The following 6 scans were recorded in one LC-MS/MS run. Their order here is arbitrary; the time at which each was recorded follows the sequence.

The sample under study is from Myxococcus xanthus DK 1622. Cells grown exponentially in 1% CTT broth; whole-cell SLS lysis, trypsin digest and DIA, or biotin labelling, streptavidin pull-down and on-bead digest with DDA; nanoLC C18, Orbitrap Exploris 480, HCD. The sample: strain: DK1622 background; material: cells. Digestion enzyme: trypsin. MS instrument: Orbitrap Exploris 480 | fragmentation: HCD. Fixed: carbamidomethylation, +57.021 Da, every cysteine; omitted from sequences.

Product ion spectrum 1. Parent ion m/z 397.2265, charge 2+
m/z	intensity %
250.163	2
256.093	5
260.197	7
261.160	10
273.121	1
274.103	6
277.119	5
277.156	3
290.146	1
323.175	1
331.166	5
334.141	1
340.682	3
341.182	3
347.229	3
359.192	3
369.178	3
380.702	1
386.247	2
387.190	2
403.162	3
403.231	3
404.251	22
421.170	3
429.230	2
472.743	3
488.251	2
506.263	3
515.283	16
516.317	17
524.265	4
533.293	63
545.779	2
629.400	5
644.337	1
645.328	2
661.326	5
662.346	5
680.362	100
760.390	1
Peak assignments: y2 +LK at 260.197 | y3 +S at 347.229 | y4 +G at 404.251 | y5 +E at 533.293 | y6 +F at 680.362 | y6(2+) at 340.682 | b2 +IF at 261.160 | y5-H2O at 515.283 | y6-H2O at 662.346 | int. EGS-H2O at 256.093 | int. EGS at 274.103 | int. FE at 277.119 | int. FEG at 334.141 | int. EGSL at 387.190 | int. FEGS at 421.170
Suggested sequence: IFEGSLK (near certain, 99%)
Recorded at 23.4 min

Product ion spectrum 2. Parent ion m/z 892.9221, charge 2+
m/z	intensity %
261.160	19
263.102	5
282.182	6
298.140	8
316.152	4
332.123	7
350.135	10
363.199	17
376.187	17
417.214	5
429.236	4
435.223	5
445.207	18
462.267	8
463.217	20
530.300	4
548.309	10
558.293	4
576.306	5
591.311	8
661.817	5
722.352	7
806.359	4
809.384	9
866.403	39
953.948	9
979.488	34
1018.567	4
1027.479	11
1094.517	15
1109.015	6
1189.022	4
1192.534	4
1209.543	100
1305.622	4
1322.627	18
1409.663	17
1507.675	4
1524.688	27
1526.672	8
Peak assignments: y3 +STR at 363.199 | y4 +V at 462.267 | y5 +E at 591.311 | y6 +M at 722.352 | y7 +S at 809.384 | y8 +G at 866.403 | y9 +L at 979.488 | y10 +D at 1094.517 | y11 +N[+0.9840] at 1209.543 | y12 +L at 1322.627 | y12(2+) at 661.817 | y13 +S at 1409.663 | y14 +D at 1524.688 | b2 +IF at 261.160 | b3 +D at 376.187 | b4 +S at 463.217 | b5 +L at 576.306 | b7 +N[+0.9840]D at 806.359 | b4-H2O at 445.207 | b5-H2O at 558.293 | a4 at 435.223 | a5 at 548.309 | int. FD at 263.102 | int. DSL-H2O at 298.140 | int. DSL at 316.152 | int. FDS-H2O at 332.123 | int. FDS at 350.135
Suggested sequence: IFDSLN[+0.9840]DLGSMEVSTR (near certain, 99%)
Recorded at 29.8 min

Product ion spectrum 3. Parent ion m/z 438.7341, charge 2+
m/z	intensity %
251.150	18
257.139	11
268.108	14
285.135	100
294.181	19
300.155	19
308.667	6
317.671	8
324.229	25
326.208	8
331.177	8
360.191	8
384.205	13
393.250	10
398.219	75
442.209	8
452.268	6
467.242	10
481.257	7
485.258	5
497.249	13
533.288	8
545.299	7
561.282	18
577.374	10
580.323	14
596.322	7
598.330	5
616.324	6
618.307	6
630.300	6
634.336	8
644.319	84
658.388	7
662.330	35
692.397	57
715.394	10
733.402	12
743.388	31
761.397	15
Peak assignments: b2 +FH at 285.135 | b3 +L at 398.219 | b4 +Y at 561.282 | b5 +T at 662.330 | b6 +V at 761.397 | b5-H2O at 644.319 | b6-H2O at 743.388 | a2 at 257.139 | a4 at 533.288 | a5 at 634.336 | a6 at 733.402 | int. HL at 251.150
Suggested sequence: FHLYTVP (very likely, 95%)
Recorded at 26.6 min

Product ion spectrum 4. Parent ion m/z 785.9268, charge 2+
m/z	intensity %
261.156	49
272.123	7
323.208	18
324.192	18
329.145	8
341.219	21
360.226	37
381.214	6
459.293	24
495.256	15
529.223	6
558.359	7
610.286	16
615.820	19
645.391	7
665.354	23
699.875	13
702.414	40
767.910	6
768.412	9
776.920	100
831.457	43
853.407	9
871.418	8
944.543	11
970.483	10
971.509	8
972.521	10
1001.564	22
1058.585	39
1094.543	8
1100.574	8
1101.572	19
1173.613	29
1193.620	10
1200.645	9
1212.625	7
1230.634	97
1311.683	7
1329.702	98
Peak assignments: y2 +NK at 261.156 | y3 +V at 360.226 | y4 +V at 459.293 | y5 +V at 558.359 | y6 +S at 645.391 | y7 +G at 702.414 | y8 +E at 831.457 | y9 +L at 944.543 | y10 +G at 1001.564 | y11 +G at 1058.585 | y12 +N[+0.9840] at 1173.613 | y13 +G at 1230.634 | y13(2+) at 615.820 | y14 +V at 1329.702 | y14(2+) at 665.354 | b3 +QIV at 341.219 | y13-H2O at 1212.625 | y14-H2O at 1311.683 | b3-H2O at 323.208 | b3-NH3 at 324.192 | b4-NH3 at 381.214 | b5-H2O at 495.256 | b7-NH3 at 610.286 | b12-H2O at 1094.543 | b13-H2O at 1193.620 | parent-H2O(2+) at 776.920 | int. VGN[+0.9840] at 272.123 | int. VGN[+0.9840]G at 329.145
Suggested sequence: QIVGN[+0.9840]GGLEGSVVVNK (near certain, 99%)
Recorded at 22.2 min

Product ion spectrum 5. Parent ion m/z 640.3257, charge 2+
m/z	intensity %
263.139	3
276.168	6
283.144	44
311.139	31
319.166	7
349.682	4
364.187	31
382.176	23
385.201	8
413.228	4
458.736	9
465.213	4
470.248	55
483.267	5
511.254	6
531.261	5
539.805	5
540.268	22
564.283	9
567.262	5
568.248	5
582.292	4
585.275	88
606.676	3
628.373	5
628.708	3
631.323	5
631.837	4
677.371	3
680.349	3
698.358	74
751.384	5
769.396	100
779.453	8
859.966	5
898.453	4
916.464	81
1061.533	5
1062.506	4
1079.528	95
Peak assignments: y2 +TR at 276.168 | y3 +H at 413.228 | y4 +G at 470.248 | y5 +N[+0.9840] at 585.275 | y6 +L at 698.358 | y6(2+) at 349.682 | y7 +A at 769.396 | y7(2+) at 385.201 | y8 +F at 916.464 | y8(2+) at 458.736 | y9 +Y at 1079.528 | y9(2+) at 540.268 | b3 +TVY at 364.187 | b4 +F at 511.254 | b5 +A at 582.292 | y5-H2O at 567.262 | y5-NH3 at 568.248 | y6-H2O at 680.349 | y7-H2O at 751.384 | y8-H2O at 898.453 | y9-NH3 at 1062.506 | y9-H2O(2+) at 531.261 | b5-H2O at 564.283 | b6-H2O at 677.371 | parent-H2O(2+) at 631.323 | int. VY at 263.139 | int. YF-CO at 283.144 | int. YF at 311.139 | int. YFA at 382.176
Suggested sequence: TVYFALN[+0.9840]GHTR (near certain, 99%)
Recorded at 21.8 min

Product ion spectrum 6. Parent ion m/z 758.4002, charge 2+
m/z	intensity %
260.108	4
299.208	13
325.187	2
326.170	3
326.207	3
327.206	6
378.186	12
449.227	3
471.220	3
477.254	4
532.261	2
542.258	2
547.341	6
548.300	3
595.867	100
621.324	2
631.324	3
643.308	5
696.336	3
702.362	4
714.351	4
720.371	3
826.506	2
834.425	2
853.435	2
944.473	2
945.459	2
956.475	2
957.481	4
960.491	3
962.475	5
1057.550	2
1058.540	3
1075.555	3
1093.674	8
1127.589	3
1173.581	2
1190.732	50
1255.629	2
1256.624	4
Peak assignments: y3 +PIP at 326.207 | b3 +VMF at 378.186 | b4 +V at 477.254 | b5 +A at 548.300 | b7 +TA at 720.371 | b8 +N at 834.425 | b9 +Q at 962.475 | b10 +L at 1075.555 | b6-H2O at 631.324 | b7-H2O at 702.362 | b9-H2O at 944.473 | b9-NH3 at 945.459 | b10-H2O at 1057.550 | b10-NH3 at 1058.540 | b11-NH3 at 1173.581
Suggested sequence: VMFVATANQLDPIP (near certain, 99%)
Recorded at 37.2 min